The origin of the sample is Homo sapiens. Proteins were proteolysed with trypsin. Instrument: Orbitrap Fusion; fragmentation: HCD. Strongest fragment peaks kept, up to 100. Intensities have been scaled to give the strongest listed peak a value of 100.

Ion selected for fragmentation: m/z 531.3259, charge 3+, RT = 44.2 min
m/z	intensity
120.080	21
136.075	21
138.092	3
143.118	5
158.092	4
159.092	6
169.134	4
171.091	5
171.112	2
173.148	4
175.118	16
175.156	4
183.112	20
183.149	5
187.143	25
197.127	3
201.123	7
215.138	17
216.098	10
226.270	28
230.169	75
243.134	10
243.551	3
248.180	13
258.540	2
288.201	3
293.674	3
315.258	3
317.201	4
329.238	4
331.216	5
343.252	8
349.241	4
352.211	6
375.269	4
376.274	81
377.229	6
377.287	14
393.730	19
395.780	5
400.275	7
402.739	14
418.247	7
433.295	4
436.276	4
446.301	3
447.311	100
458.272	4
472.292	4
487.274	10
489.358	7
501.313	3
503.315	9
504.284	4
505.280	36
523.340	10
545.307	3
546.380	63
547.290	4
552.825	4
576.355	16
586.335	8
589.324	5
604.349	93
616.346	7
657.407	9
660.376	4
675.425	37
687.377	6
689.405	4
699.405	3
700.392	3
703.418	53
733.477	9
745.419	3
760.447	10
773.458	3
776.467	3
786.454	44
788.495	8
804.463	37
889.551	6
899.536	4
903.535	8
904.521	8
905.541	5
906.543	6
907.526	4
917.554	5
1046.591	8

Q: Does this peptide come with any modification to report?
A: Yes. Reportable: a TMT 6/10/11-plex tag on the N-terminus and a TMT 6/10/11-plex tag on K11.

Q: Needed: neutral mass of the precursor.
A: Multiplying (m/z − 1.00728) by 3 gives a neutral mass of 1590.956 Da.

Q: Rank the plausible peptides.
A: [TMT6plex]-TSSVVTLEVAK[TMT6plex] - near certain, 99%

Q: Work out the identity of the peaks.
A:
m/z 143.12: internal VA-CO
m/z 171.11: internal VA
m/z 183.11: internal VT-H2O
m/z 187.14: internal TL-CO
m/z 197.13: internal TL-H2O
m/z 201.12: internal VT
m/z 215.14: internal TL
m/z 230.17: whole tag
m/z 243.13: internal LE
m/z 331.22: b1
m/z 376.27: y1
m/z 418.25: b2
m/z 436.28: y6-H2O²⁺
m/z 447.31: y2
m/z 487.27: b3-H2O
m/z 505.28: b3
m/z 546.38: y3
m/z 576.36: a4
m/z 586.34: b4-H2O
m/z 604.35: b4
m/z 657.41: y4-H2O
m/z 675.43: y4
m/z 703.42: b5
m/z 776.47: a6
m/z 786.45: b6-H2O
m/z 804.46: b6
m/z 889.55: y6
m/z 899.54: b7-H2O
m/z 917.55: b7
m/z 1046.59: b8

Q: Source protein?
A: Afadin (AFDN, P55196), residues 1081 to 1091.